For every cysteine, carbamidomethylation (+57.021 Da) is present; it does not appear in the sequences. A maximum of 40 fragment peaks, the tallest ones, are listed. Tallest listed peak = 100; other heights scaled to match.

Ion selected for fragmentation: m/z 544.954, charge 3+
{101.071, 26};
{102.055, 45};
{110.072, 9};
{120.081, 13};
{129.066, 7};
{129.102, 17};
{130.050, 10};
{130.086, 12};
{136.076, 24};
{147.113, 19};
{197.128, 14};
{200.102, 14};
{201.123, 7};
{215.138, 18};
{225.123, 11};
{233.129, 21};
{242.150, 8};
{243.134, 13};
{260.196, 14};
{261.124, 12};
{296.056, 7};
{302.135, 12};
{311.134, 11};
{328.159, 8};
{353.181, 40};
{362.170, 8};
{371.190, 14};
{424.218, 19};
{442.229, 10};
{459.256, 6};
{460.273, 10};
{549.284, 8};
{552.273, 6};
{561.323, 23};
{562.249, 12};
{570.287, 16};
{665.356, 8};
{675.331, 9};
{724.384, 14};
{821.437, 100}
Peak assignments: 101.071 Imm-Q | 102.055 a1 | 129.102 y1-H2O | 130.086 y1-NH3 | 136.076 Imm-Y | 147.113 y1 | 200.102 internal QA | 215.138 a2 | 225.123 b2-H2O | 233.129 internal PY-CO | 242.150 internal LQ | 243.134 b2 | 260.196 y2 | 261.124 internal PY | 302.135 internal TAE | 328.159 internal QAQ | 353.181 b3-H2O | 362.170 internal PYT | 371.190 b3 | 424.218 b4-H2O | 442.229 b4 | 460.273 y4 | 552.273 b5-H2O | 561.323 y5 | 562.249 internal PYTAE | 570.287 b5 | 665.356 b6-H2O | 675.331 internal PYTAEL | 724.384 y6 | 821.437 y7
Sequence: ELQAQLEPYTAELK
Certainty: very high
Formula: C73H117N17O25
Theoretical neutral mass: 1631.8407 Da
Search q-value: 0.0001
Source protein: Apolipoprotein A-IV (apoa4b.1, Q3B7G4)
Neutral mass: 1631.840 Da
Stretches of unproven order: E1-L2, L6-E7, A11-E12

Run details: Organism of origin: Danio rerio. 25 larval heads lysed in LYSE buffer with beads and sonication; iST kit (PreOmics) digestion; C18 nano-LC (Ultimate 3000 RSLCnano) on Q Exactive, HCD; MaxQuant label-free quantification. The sample: material: larval heads. The proteins had been digested by trypsin. Acquisition was done on Q Exactive. Fragment peaks have been charge-reduced to 1+ wherever their charge could be determined.